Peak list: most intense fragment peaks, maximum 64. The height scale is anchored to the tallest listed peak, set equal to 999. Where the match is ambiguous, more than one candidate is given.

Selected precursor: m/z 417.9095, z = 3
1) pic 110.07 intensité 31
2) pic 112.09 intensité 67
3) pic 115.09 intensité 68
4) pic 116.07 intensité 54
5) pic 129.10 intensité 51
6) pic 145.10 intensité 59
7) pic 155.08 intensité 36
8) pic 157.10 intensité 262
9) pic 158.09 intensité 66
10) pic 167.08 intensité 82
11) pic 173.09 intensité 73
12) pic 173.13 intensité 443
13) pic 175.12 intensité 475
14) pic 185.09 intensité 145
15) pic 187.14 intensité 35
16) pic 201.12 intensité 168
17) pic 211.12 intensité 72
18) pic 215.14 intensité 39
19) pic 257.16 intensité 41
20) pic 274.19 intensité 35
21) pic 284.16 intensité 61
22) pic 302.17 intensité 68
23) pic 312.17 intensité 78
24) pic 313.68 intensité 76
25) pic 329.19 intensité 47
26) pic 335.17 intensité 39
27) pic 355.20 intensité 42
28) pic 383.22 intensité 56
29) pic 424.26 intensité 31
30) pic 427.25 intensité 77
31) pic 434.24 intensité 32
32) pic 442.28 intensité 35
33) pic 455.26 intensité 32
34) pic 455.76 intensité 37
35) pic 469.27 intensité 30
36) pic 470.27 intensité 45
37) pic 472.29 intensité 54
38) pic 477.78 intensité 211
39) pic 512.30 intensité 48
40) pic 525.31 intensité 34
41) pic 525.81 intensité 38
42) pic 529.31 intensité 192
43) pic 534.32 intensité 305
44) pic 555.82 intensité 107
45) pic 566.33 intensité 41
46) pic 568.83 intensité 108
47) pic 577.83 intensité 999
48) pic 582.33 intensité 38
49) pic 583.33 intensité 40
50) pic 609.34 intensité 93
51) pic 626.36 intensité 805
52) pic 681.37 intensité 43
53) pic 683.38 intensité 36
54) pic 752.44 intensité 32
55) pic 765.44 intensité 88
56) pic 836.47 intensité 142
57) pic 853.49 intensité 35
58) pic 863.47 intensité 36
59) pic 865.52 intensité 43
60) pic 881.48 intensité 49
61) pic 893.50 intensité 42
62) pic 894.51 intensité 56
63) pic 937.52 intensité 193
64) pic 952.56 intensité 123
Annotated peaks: y1 +R at 175.12 | y2 +V at 274.19 | y4 +PT at 472.29 | y5 +G at 529.31 | y8^2 +ARP at 427.25 | y9^2 +T at 477.78 | y10^2 +L at 534.32 | y11^2 +S at 577.83 | b2 +PS at 185.09 | b6 at 626.36 | b6^2 at 313.68 | y1-NH3 at 158.09 | y2-NH3 at 257.16 | y4-NH3 at 455.26 | y7-NH3 at 765.44 | y7-NH3^2 at 383.22 | y8-NH3 at 836.47 | y9-NH3 at 937.52 | y10-H2O^2 at 525.31 | y10-NH3^2 at 525.81 | y11-H2O^2 at 568.83 | b2-H2O at 167.08 | b6-NH3 at 609.34 | a2 at 157.10 | TA-CO internal at 145.10 | PG internal at 155.08 | TA internal at 173.09 | SL-CO internal at 173.13 | LT-CO internal at 187.14 | SL internal at 201.12 | LT internal at 215.14 | SLT-H2O internal at 284.16 | SLT internal at 302.17 | TAR internal at 329.19 | GPTV internal at 355.20 | LTAR internal at 442.28 | imm(R-NH3) at 112.09
Ranking: {"PSLTARPGPTVR": "99%"}
Chemical formula: C54H94N18O16 | Calculated monoisotopic mass: 1250.7095 Da | Intensity explained: 81% | Bond coverage: 9 of 11

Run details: Experimental condition: run type: standard. Method used for fragmentation: HCD. Origin: chemical peptide synthesis.